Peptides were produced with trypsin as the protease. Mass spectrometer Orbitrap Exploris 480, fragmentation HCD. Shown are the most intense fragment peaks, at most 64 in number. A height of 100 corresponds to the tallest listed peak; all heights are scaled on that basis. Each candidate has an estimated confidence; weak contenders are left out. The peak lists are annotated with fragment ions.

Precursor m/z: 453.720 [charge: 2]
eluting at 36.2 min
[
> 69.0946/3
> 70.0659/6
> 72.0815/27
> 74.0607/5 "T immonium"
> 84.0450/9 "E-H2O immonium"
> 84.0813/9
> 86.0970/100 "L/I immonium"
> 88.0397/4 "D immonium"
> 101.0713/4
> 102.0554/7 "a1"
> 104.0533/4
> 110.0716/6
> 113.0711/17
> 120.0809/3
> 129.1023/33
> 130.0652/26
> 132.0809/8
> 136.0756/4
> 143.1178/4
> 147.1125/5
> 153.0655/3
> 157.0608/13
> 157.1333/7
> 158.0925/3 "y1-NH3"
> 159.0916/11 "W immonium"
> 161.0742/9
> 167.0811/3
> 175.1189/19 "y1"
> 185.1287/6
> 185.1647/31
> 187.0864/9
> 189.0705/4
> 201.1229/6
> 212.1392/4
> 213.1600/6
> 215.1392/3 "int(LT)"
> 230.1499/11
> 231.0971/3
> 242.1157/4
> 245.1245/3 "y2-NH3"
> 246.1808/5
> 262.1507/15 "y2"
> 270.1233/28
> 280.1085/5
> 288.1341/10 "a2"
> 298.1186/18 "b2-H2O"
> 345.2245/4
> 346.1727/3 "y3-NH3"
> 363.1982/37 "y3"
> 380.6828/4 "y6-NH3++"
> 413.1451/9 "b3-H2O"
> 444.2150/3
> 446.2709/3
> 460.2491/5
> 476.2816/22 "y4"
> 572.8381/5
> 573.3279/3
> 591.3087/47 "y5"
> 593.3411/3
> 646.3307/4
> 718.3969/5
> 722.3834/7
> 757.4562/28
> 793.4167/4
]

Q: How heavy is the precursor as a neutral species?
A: Evaluating 2 × (m/z − 1.00728) gives 905.425 Da.

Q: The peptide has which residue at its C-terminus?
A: That is arginine (R).

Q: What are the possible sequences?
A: EWDLTSR (confidence 0.99)

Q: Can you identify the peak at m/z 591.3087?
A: m/z 591.3087, ion y5, the last 5 residues (DLTSR), charge 1+.

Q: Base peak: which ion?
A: m/z 86.0970 is due to L/I immonium, that is, the immonium ion of leucine or isoleucine.

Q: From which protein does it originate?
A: Argininosuccinate synthase (argG, A1AZB7), residues 151 to 157.